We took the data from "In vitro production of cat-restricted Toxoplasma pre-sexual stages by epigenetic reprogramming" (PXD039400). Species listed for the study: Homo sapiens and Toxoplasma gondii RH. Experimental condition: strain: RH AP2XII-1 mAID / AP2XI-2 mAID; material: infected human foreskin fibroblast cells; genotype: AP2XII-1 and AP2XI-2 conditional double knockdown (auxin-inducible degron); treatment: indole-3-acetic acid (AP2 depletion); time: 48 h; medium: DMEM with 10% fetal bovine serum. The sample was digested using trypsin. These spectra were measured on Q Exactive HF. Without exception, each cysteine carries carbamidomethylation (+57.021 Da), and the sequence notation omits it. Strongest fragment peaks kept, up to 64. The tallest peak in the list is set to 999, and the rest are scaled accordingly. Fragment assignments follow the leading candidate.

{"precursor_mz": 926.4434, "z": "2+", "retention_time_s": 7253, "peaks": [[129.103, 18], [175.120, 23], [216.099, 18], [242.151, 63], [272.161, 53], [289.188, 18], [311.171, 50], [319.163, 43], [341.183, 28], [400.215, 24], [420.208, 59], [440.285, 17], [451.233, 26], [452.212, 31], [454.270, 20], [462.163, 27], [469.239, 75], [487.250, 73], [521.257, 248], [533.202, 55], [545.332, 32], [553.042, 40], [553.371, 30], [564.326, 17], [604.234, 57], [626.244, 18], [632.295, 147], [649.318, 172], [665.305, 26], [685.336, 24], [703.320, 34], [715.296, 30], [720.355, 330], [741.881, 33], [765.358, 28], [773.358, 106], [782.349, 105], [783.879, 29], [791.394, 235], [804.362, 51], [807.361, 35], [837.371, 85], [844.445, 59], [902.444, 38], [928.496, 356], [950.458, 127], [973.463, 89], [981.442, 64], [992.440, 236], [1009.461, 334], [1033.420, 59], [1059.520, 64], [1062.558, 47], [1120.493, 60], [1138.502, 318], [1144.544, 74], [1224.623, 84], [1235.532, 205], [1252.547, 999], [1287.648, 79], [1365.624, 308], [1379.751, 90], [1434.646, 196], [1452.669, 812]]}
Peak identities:
129.10,y1-H2O
216.10,int. QS
242.15,int. LQ
272.16,b3
319.16,y3
400.22,b4
420.21,y4
462.16,int. NEW(diox)
469.24,b5-H2O
487.25,b5
521.26,y5
533.20,int. NEW(diox)A
632.30,y6-NH3
649.32,y6
703.32,y7-NH3
720.36,y7
782.35,y14-NH3²⁺
791.39,y8
992.44,y9-NH3
1009.46,y9
1120.49,y10-H2O
1138.50,y10
1235.53,y11-NH3
1252.55,y11
1365.62,y12
1434.65,y13-H2O
1452.67,y13
First choice: SALQSINEW(diox)AAQTTDGK - 90%
Molecular formula: C77H122N22O31
Calculated mass: 1850.8646 Da
Precursor error: +4.1 ppm
Intensity explained: 72%
Cleavages seen: 12 of 16
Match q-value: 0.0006
Species: Homo sapiens
Observed mass: 1850.872 Da